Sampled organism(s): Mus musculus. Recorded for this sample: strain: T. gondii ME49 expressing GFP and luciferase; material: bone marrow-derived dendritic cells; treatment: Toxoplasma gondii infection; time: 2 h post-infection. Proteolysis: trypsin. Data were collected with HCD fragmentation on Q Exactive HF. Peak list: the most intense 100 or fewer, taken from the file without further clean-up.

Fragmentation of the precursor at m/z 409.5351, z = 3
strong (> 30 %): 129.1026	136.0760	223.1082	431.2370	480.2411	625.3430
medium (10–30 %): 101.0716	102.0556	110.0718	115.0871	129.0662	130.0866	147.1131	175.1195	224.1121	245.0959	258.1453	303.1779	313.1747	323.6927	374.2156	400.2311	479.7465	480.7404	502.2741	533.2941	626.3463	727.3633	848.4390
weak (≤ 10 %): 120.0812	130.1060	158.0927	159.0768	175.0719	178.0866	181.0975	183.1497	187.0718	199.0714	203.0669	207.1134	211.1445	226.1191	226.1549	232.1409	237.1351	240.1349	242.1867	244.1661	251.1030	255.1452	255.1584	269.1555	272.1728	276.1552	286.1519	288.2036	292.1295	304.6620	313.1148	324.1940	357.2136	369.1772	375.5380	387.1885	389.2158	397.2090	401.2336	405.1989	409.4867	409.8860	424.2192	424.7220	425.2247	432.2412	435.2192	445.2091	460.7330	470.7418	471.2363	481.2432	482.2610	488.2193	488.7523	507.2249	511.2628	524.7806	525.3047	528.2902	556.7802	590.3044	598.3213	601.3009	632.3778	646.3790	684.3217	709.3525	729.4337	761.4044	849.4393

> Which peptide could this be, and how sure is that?
SYQSDLKEEK
ID confidence: very strong, 99%

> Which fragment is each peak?
imm. Q at 101.0716; imm. E at 102.0556; y1-H2O at 129.1026; y1-NH3 at 130.0866; y1-H2O 13C at 130.1060; imm. Y at 136.0760; y1 at 147.1131; a2 at 223.1082; a2 13C at 224.1121; b2 at 251.1030; y2-H2O at 258.1453; y2 at 276.1552; y5²⁺ at 323.6927; y5²⁺ 13C at 324.1940; y3-H2O at 387.1885; y3 at 405.1989; y7²⁺ at 424.7220; y7²⁺ 13C at 425.2247; y8-H2O²⁺ at 479.7465; y8-NH3²⁺ at 480.2411; y8-NH3²⁺ 13C at 480.7404; y8-NH3²⁺ 13C2 at 481.2432; y8²⁺ at 488.7523; y4 at 533.2941; y5 at 646.3790; y6 at 761.4044; y7 at 848.4390; y7 13C at 849.4393
Likely interfering peptide: IKDPM[Oxidation]PQGAPR (3+), giving y1 at 175.1195; b2 at 242.1867; y2 at 272.1728; b3 at 357.2136; y4 at 400.2311; y5 at 528.2902; b5 at 601.3009; y6 at 625.3430